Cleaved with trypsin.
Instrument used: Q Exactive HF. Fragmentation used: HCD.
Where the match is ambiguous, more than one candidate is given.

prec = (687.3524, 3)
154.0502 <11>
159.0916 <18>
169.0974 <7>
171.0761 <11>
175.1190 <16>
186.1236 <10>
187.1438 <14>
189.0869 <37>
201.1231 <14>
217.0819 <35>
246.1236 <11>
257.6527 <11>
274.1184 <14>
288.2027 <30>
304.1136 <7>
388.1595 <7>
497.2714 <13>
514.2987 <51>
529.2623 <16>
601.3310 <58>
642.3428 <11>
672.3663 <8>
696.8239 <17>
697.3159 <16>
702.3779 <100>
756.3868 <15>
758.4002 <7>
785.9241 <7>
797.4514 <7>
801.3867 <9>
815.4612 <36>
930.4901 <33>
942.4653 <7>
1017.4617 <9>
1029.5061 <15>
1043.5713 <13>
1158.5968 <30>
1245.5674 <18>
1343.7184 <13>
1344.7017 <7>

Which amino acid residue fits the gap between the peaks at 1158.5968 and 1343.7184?
Here the gap is 185.1216, a match for lysine (K) with carbamidomethylation with its residue mass of 185.1164.

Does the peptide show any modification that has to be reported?
Yes, namely carbamidomethylation on K7.

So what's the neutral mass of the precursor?
The value is 2059.035 Da, the product of (m/z − 1.00728) and 3.

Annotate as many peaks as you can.
y1 (175.1190) | y2 (288.2027) | y4 (514.2987) | y4²⁺ (257.6527) | y5 (601.3310) | y6 (702.3779) | y7 (815.4612) | y8 (930.4901) | y9 (1043.5713) | y10 (1158.5968) | y11 (1343.7184) | y11²⁺ (672.3663) | y13²⁺ (785.9241) | b2 (217.0819) | b3 (304.1136) | b8 (1017.4617) | b10 (1245.5674) | y4-NH3 (497.2714) | y7-H2O (797.4514) | a2 (189.0869) | SW-CO internal (246.1236) | SW internal (274.1184) | SWN internal (388.1595) | K[Carbamidomethyl]DLD internal (529.2623) | imm(W) (159.0916)

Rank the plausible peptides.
{"SESWNLK[Carbamidomethyl]DLDITSPELR": 0.85, "another sequence or form": 0.15}